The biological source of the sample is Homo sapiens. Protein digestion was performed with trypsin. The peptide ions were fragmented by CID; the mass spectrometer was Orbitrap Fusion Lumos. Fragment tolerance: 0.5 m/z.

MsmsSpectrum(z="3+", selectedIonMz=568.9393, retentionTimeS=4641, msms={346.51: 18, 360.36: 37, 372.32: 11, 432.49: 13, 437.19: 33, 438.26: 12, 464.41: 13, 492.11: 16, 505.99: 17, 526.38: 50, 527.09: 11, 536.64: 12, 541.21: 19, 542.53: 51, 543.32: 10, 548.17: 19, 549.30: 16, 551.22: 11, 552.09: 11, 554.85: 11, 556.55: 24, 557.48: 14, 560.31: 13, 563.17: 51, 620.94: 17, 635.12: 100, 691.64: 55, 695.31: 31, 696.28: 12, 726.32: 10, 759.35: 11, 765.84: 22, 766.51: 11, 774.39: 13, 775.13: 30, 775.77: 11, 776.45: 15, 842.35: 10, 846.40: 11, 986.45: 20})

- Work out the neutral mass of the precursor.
  (m/z − 1.00728) × 3 = 1703.796 Da.

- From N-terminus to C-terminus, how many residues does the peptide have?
  12 residues in total.

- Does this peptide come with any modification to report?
  Yes. Reportable: a TMT 6/10/11-plex tag on the N-terminus and methylthio (MMTS) blocking on C11.

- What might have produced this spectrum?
  (tmt)-RGFEGSFEELC(mmts)R 99%

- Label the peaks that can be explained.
  m/z 360.36: b4(2+)
m/z 432.49: b6(2+)
m/z 437.19: y3
m/z 438.26: y3+i
m/z 505.99: b7(2+)
m/z 548.17: y4-18
m/z 563.17: p-18(3+)
m/z 635.12: b9(2+)
m/z 691.64: b10(2+)
m/z 695.31: y5
m/z 696.28: y5+i
m/z 759.35: b5-17
m/z 765.84: b11(2+)
m/z 776.45: b5
m/z 842.35: y6
m/z 986.45: y8

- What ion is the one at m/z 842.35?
  m/z 842.35 is assigned as y6, that is, the last 6 residues (FEELCR), charge 1+.